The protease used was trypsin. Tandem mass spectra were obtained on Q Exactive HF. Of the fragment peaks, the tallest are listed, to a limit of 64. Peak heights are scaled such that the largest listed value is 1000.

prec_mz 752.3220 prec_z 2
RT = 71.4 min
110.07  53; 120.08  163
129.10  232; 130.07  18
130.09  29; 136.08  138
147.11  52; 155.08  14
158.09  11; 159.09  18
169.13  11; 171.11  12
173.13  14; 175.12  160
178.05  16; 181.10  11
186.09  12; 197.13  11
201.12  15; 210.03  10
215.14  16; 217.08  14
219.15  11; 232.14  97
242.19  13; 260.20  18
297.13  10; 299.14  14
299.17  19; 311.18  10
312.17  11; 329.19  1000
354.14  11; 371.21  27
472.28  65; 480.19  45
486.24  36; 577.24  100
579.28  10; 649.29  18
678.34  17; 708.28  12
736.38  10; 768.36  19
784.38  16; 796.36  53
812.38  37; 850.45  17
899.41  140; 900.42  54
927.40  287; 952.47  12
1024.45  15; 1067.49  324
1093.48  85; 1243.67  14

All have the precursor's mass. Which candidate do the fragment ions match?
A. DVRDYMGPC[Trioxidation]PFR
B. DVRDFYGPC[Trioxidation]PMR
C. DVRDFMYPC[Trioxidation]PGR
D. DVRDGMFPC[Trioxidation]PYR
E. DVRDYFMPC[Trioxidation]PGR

DVRDYFMPC[Trioxidation]PGR (E). For the b and y ions, the match counts are 4 for A, 5 for B, 9 for C, 3 for D and 12 for E.

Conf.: good, 90%
What each peak is: 120.08 imm(F), 136.08 imm(Y), 155.08 int. PG, 158.09 y1-NH3+, 175.12 y1+, 232.14 y2+, 311.18 y3-H2O+, 312.17 y3-NH3+, 329.19 y3+, 371.21 b3+, 480.19 y4+, 486.24 b4+, 577.24 y5+, 649.29 b5+, 708.28 y6+, 768.36 a6+, 796.36 b6+, 899.41 a7+, 927.40 b7+, 1024.45 b8+